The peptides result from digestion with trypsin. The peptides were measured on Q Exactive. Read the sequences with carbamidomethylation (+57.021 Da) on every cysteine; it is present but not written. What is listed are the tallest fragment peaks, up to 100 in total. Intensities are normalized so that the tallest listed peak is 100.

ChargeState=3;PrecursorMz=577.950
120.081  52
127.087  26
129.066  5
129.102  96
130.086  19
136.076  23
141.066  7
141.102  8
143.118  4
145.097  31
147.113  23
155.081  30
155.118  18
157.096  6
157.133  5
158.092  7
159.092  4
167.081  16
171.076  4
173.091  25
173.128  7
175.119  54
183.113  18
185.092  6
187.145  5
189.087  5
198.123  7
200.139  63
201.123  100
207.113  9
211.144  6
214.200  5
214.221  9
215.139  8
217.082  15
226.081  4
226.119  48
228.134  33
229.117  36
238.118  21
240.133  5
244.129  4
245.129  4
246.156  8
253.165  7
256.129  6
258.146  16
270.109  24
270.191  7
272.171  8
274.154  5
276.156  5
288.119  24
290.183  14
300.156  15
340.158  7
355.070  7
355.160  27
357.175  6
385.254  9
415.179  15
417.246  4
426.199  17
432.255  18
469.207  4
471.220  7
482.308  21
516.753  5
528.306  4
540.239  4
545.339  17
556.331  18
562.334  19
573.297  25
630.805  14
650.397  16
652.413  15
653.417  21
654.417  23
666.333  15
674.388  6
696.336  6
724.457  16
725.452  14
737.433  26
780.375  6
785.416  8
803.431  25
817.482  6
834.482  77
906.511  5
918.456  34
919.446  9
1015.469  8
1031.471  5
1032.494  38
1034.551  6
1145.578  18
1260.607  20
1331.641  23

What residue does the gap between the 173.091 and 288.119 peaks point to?
Between the peaks lies a gap of 115.028, matching aspartate (D), for which the residue mass is 115.027.

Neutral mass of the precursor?
(m/z − 1.00728) × 3 = 1730.828 Da.

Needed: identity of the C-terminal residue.
Residue: lysine (K).

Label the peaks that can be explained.
y1-H2O: 129.102
y1-NH3: 130.086
a2: 145.097
y1: 147.113
b2-H2O: 155.081
b2: 173.091
y2-H2O: 258.146
b3-H2O: 270.109
y2: 276.156
b3: 288.119
int DIA: 300.156
int DIAD: 415.179
y3: 432.255
y8(2+): 516.753
y4-NH3: 528.306
y4: 545.339
y9(2+): 573.297
y10(2+): 630.805
y11(2+): 666.333
y5: 674.388
y13(2+): 780.375
y6-H2O: 785.416
y6: 803.431
y7: 918.456
y8-NH3: 1015.469
y8: 1032.494
y9: 1145.578
y10: 1260.607
y11: 1331.641

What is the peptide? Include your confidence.
ATDIADLNDEELREK, confident, 99%

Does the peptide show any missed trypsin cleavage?
1: after R13.

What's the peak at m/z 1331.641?
For m/z 1331.641, the assignment is y11: the last 11 residues (ADLNDEELREK), charge 1+.

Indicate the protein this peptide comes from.
LEM domain-containing protein (DPMN_122197, A0A9D4GS33), residues 2 to 16 (other genes whose proteins hold it: 1).

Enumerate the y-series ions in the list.
y1, y2, y3, y4, y5, y6, y7, y8, y9, y10, y11 and y13.